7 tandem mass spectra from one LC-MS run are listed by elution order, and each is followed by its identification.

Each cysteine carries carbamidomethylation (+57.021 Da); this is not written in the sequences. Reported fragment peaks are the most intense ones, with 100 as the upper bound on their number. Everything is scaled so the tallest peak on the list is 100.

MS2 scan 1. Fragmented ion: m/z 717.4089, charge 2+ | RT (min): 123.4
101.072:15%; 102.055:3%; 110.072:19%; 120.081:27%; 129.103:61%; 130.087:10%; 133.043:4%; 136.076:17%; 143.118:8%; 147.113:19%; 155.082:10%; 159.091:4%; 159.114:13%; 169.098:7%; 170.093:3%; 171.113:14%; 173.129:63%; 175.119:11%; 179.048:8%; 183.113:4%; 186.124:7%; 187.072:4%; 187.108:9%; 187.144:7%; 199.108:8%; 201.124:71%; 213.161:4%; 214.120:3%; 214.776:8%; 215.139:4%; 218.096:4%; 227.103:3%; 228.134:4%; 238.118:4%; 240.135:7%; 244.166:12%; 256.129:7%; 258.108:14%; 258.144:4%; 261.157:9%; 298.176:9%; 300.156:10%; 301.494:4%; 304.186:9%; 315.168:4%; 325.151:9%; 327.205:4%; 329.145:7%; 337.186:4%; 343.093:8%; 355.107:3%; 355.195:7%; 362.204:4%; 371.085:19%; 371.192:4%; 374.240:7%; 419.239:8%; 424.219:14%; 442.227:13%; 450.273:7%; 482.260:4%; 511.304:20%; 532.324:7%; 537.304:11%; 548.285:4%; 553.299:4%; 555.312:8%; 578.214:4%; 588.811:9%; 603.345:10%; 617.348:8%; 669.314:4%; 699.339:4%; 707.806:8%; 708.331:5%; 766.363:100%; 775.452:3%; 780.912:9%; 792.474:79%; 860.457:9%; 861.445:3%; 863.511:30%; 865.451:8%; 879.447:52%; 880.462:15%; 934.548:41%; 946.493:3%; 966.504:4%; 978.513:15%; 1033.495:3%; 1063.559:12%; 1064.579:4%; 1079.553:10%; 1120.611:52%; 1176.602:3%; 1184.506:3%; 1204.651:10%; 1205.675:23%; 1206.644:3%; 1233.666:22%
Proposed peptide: SLLGEAAPALHLNK
Confidence: 99%
Elemental formula: C64H108N18O19; Order taken from the database: S1-L2, G4-E5, P8-L10
Fragment ions: 792.474 y_7, 201.124 b_2, 173.129 a_2, 129.103 y_1-H2O, 1120.611 y_11, 934.548 y_9, 863.511 y_8, 511.304 y_4, 147.113 y_1, 110.072 Imm-H, 258.108 int(GEA), 300.156 int(LGE), 130.087 y_1-NH3, 261.157 y_2, 617.348 y_12 2+, 419.239 int(PALH), 374.240 y_3, 240.135 int(AAP), 532.324 int(PALHL), 329.145 int(GEAA), 482.260 b_5-H2O, 371.192 int(LGEA), 553.299 b_6-H2O, 183.113 b_2-H2O, 102.055 Imm-E, 775.452 y_7-NH3

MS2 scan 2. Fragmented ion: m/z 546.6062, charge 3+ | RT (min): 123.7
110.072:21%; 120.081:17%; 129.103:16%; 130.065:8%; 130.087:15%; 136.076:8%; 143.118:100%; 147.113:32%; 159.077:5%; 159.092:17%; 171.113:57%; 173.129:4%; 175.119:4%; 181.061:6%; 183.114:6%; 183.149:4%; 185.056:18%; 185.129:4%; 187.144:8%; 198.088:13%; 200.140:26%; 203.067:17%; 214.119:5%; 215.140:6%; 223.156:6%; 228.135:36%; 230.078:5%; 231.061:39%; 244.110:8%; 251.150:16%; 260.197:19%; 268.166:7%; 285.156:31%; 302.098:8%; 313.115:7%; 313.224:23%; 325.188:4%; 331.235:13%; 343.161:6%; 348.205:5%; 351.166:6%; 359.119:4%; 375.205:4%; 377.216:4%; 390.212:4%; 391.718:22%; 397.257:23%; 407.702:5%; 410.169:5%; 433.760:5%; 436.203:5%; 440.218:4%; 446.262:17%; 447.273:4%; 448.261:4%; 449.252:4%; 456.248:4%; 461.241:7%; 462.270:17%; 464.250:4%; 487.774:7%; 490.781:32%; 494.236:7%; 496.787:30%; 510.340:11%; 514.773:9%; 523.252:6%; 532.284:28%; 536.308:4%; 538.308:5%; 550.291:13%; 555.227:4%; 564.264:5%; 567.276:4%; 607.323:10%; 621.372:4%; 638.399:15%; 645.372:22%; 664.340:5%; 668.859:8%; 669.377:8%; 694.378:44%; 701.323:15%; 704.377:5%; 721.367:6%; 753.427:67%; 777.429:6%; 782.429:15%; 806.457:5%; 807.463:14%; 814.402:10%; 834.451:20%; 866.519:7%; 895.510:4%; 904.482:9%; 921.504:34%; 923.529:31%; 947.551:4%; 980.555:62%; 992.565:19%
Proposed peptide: DDAGWTPLHIAASAGR
Confidence: 99%
Elemental formula: C71H108N22O23; Order taken from the database: W5-T6, S13-G15
Fragment ions: 231.061 b_2, 496.787 y_10 2+, 532.284 y_6, 645.372 y_7, 391.718 y_8 2+, 110.072 Imm-H, 992.565 y_10, 203.067 a_2, 159.092 Imm-W, 782.429 y_8, 302.098 b_3, 668.859 y_13 2+, 461.241 y_5, 487.774 y_10-H2O 2+, 704.377 y_14 2+, 348.205 int(PLH), 538.308 y_11-H2O 2+, 359.119 b_4, 448.261 y_9 2+, 895.510 y_9, 390.212 y_4, 175.119 y_1, 449.252 int(TPLH)

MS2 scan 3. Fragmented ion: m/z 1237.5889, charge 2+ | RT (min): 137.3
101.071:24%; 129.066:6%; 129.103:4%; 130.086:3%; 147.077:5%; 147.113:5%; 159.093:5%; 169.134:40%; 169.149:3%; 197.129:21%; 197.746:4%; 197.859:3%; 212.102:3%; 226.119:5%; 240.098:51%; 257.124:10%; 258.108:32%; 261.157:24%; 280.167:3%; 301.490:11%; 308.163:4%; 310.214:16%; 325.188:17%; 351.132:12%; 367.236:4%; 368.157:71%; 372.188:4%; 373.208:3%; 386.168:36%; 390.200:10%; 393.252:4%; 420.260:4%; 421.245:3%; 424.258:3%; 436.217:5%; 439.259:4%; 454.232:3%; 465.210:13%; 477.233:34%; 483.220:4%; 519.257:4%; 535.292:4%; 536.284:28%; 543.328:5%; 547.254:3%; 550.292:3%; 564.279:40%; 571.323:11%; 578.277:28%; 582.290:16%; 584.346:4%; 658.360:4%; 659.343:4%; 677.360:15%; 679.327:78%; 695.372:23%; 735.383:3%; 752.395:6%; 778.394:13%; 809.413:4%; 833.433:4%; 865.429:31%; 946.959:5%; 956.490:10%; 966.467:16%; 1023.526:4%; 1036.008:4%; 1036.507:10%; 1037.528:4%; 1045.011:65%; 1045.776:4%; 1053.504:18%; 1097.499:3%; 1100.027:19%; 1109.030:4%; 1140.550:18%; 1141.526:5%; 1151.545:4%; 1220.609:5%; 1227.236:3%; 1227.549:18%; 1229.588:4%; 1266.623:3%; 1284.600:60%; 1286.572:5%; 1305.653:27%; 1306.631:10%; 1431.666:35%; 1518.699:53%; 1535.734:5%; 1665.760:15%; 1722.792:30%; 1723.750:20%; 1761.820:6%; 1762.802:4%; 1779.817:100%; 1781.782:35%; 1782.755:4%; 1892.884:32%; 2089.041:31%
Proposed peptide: EQQPVLGGFSFGSSSTSVTTSENK
Confidence: 99%
Elemental formula: C105H164N28O41; Order taken from the database: E1-Q2, G12-S13
Fragment ions: 1779.817 y_18, 679.327 y_6, 368.157 b_3-H2O, 1045.011 y_21 2+, 1284.600 y_13, 1518.699 y_15, 240.098 b_2-H2O, 564.279 b_5-H2O, 169.134 int(PV-CO), 386.168 b_3, 1431.666 y_14, 477.233 y_4, 1892.884 y_19, 258.108 b_2, 865.429 y_8, 2089.041 y_21, 1722.792 y_17, 578.277 y_5, 261.157 y_2, 101.071 Imm-Q, 695.372 b_6, 197.129 int(PV), 1100.027 y_22-H2O 2+, 1053.504 y_10, 1140.550 y_11, 325.188 int(QPV), 966.467 y_9, 310.214 int(PVL), 582.290 b_5, 677.360 b_6-H2O, 1665.760 y_16, 465.210 b_4-H2O, 778.394 y_7, 571.323 int(PVLGGF), 257.124 int(QQ), 1036.507 y_21-NH3 2+, 956.490 b_9, 390.200 y_3, 752.395 b_7, 1761.820 y_18-H2O, 147.113 y_1, 226.119 int(QP), 946.959 y_19 2+, 1109.030 y_22 2+, 809.413 b_8, 129.103 y_1-H2O, 1229.588 b_12-H2O, 1762.802 y_18-NH3, 372.188 y_3-H2O, 483.220 b_4, 367.236 int(PVLG), 1036.008 y_21-H2O 2+, 424.258 int(PVLGG), 130.086 y_1-NH3

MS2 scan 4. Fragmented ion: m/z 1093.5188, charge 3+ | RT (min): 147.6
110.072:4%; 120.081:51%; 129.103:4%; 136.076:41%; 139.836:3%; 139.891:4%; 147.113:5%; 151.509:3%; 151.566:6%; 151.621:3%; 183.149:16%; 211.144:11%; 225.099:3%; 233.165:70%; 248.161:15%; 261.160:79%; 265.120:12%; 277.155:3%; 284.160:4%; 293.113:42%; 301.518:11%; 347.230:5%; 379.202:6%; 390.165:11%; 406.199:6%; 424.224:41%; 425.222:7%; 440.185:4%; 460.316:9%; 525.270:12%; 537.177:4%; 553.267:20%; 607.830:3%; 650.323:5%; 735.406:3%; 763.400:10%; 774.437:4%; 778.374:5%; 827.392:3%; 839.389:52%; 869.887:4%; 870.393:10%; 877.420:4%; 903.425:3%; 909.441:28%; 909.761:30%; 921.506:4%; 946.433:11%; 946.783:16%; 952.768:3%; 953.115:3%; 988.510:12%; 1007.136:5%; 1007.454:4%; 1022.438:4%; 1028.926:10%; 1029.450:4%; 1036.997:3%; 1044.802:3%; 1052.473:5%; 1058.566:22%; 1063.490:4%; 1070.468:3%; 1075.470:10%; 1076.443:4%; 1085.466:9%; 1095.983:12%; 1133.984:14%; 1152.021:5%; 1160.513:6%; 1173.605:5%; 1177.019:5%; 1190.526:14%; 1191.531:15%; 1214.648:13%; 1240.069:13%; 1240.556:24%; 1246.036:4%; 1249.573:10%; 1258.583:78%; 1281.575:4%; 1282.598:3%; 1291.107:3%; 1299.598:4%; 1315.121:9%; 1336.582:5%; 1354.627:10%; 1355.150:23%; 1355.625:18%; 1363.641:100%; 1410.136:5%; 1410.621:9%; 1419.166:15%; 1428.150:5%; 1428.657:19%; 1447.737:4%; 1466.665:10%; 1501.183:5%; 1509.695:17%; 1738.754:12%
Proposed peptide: FLYEPLPVESHLDHCMHDHFNAEIVTK
Confidence: 99%
Elemental formula: C148H216N38O43S2; Order taken from the database: F1-L2, P7-V8, H11-D13, H14-H17, N21-E23
Fragment ions: 1363.641 y_23 2+, 261.160 b_2, 1258.583 y_21 2+, 233.165 a_2, 120.081 Imm-F, 293.113 int(YE), 136.076 Imm-Y, 424.224 b_3, 1355.150 y_23-NH3 2+, 1058.566 y_9, 553.267 b_4, 1509.695 y_25 2+, 183.149 int(PL-CO), 248.161 y_2, 1419.166 y_24-H2O 2+, 1095.983 y_18 2+, 265.120 int(YE-CO), 525.270 a_4, 1738.754 y_14, 390.165 int(YEP), 211.144 int(PL), 1466.665 b_24 2+, 1354.627 y_23-H2O 2+, 763.400 b_6, 1249.573 y_21-H2O 2+, 1315.121 y_22 2+, 460.316 y_4, 379.202 y_7-NH3 2+, 406.199 int(LYE), 1160.513 y_19 2+, 1152.021 y_19-NH3 2+, 1336.582 b_22-H2O 2+, 1428.150 y_24 2+, 1410.136 b_23 2+, 147.113 y_1, 347.230 y_3, 650.323 b_5, 1501.183 y_25-NH3 2+, 1173.605 y_10, 1052.473 y_17 2+, 869.887 y_14 2+, 921.506 y_8, 774.437 y_7, 110.072 Imm-H, 129.103 y_1-H2O, 277.155 int(LY), 225.099 int(SH), 735.406 a_6

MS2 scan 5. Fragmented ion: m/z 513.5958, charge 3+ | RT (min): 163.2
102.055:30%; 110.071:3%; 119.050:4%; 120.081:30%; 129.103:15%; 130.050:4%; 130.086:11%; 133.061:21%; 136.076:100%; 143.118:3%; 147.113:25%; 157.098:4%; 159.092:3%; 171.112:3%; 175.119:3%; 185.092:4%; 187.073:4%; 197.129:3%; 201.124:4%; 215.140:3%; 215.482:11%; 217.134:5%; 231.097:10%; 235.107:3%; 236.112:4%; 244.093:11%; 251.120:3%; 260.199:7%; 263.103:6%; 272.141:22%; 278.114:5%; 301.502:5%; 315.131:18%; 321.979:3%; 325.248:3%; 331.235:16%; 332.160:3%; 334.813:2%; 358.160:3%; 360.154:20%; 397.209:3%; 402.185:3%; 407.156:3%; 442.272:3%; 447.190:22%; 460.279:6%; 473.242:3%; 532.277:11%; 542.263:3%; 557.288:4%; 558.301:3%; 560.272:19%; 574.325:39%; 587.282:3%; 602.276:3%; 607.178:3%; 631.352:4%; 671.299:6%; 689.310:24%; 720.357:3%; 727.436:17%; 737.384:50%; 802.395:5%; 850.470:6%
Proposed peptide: SPFDLELYNEALK
Confidence: 99%
Elemental formula: C71H107N15O23; Order taken from the database: S1-P2
Fragment ions: 136.076 Imm-Y, 737.384 y_6, 574.325 y_5, 102.055 Imm-E, 120.081 Imm-F, 147.113 y_1, 689.310 b_6, 447.190 b_4, 360.154 int(PFD), 560.272 b_5, 315.131 int(NEA), 331.235 y_3, 129.103 y_1-H2O, 532.277 a_5, 130.086 y_1-NH3, 244.093 int(NE), 260.199 y_2, 671.299 b_6-H2O, 850.470 y_7, 460.279 y_4, 263.103 int(FD), 802.395 b_7, 278.114 int(YN), 557.288 y_5-NH3, 157.098 a_2, 185.092 b_2, 442.272 y_4-H2O, 542.263 b_5-H2O, 720.357 y_6-NH3, 358.160 int(DLE), 332.160 b_3, 235.107 int(FD-CO), 473.242 int(PFDL), 407.156 int(YNE)

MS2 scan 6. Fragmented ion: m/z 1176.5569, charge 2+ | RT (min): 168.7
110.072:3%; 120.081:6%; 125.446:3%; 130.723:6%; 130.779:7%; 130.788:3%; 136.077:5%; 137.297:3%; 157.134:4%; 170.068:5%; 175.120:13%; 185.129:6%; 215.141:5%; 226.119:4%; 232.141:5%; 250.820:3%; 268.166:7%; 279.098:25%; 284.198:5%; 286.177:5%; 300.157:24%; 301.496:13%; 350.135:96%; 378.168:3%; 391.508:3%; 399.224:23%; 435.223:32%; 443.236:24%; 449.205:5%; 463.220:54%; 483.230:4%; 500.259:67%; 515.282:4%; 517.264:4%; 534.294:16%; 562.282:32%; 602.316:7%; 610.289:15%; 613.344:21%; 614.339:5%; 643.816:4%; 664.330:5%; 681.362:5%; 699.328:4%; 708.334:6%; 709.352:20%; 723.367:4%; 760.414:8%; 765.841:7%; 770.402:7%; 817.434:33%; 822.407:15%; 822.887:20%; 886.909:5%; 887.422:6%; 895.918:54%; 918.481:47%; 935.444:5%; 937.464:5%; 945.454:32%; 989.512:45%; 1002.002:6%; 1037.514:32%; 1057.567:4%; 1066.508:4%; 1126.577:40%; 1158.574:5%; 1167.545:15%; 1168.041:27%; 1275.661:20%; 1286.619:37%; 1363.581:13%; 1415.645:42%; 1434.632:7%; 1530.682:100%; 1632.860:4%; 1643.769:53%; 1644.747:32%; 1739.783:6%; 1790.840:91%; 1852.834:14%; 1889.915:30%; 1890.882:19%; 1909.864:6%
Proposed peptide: YDALVFIDECHATGFLGPNGR
Confidence: 99%
Elemental formula: C105H154N28O32S; Order taken from the database: Y1-D2, P18-N19
Fragment ions: 1530.682 y_14, 350.135 b_3, 1790.840 y_16, 500.259 y_5, 463.220 b_4, 895.918 y_16 2+, 1643.769 y_15, 918.481 y_9, 989.512 y_10, 1415.645 y_13, 1126.577 y_11, 1286.619 y_12, 817.434 y_8, 1037.514 y_19 2+, 562.282 b_5, 435.223 a_4, 945.454 y_17 2+, 1889.915 y_17, 1168.041 p-NH3 2+, 279.098 b_2, 300.157 int(DAL), 443.236 y_4, 399.224 int(DALV), 613.344 y_6, 709.352 b_6, 534.294 a_5, 1167.545 p-H2O 2+, 1852.834 b_16, 175.120 y_1, 1363.581 b_11, 760.414 y_7, 1434.632 b_12, 765.841 y_14 2+, 268.166 int(LGP), 185.129 int(AL), 708.334 y_13 2+, 1002.002 y_18 2+, 1909.864 b_17, 1739.783 b_15, 120.081 Imm-F, 232.141 y_2, 284.198 int(ALV), 681.362 a_6, 136.077 Imm-Y, 937.464 b_8, 886.909 y_16-H2O 2+, 643.816 y_12 2+, 699.328 y_13-H2O 2+, 1066.508 b_9, 483.230 y_5-NH3, 157.134 int(AL-CO), 110.072 Imm-H

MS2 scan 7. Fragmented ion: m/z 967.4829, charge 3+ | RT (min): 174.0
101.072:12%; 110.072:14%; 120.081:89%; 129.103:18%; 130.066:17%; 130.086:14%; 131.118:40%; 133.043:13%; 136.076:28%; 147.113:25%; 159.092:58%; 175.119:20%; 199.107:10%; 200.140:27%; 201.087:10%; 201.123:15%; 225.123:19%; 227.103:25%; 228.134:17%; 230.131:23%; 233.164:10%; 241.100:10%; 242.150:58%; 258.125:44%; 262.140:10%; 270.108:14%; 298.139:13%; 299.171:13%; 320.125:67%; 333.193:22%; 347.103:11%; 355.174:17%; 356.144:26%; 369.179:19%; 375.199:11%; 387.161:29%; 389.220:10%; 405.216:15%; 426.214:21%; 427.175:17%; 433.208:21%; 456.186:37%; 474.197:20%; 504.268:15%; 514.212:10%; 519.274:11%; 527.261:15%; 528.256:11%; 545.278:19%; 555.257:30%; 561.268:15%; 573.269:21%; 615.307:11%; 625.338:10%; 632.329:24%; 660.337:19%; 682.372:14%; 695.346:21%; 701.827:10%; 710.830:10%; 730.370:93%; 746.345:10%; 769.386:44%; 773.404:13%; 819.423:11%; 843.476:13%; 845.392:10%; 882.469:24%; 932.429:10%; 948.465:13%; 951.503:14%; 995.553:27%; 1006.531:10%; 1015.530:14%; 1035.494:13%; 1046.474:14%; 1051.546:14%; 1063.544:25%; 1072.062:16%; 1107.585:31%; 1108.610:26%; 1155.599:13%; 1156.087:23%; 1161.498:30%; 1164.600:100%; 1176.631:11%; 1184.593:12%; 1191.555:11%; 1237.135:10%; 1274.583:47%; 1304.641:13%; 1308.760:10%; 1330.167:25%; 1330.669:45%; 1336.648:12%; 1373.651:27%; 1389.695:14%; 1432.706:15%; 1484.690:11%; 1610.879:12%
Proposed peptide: LQGECVALEELLLQLQDEHGHLAER
Confidence: 90%
Competing matches: WAESVPEEASGFSNTSLILLHQLEDK (confidence 5%)
More than one sequence is compatible with the scan.
Elemental formula: C124H202N36O42S; Order taken from the database: L1-Q2, C5-V6, E9-L12, Q16-D17, H21-L22, A23-E24
Fragment ions, assuming the first: 242.150 b_2, 1330.669 y_23 2+ M+1, 1107.585 y_19 2+, 1330.167 y_23 2+, 1063.544 y_18-NH3 2+, 175.119 y_1, 225.123 b_2-NH3, 1072.062 y_18 2+, 1432.706 y_12, 110.072 Imm-H, 1015.530 y_17 2+, 1046.474 y_9-NH3, 682.372 y_6, 1304.641 y_11, 773.404 y_13 2+, 299.171 b_3, 948.465 y_8, 133.043 Imm-C(cam), 101.072 Imm-Q, 1191.555 y_10, 375.199 y_3, 819.423 y_7, 1006.531 y_17-H2O 2+, 625.338 y_5, 1237.135 y_21 2+
Probable co-eluting peptide: GDFIQVLDNSDPNWWK/2 at m/z 967.46, with 147.113 y_1, 320.125 b_3, 333.193 y_2, 433.208 b_4, 519.274 y_3, 561.268 b_5, 660.337 b_6, 730.370 y_5, 845.392 y_6, 932.429 y_7, 1161.498 y_9, 1274.583 y_10, 1373.651 y_11

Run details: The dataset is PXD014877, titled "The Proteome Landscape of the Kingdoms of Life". Sample conditions: organism: Gallus gallus; fraction: high-pH fraction 7. Enzyme used for proteolysis: trypsin. Mass spectrometer: Q Exactive. Fragmentation method: HCD.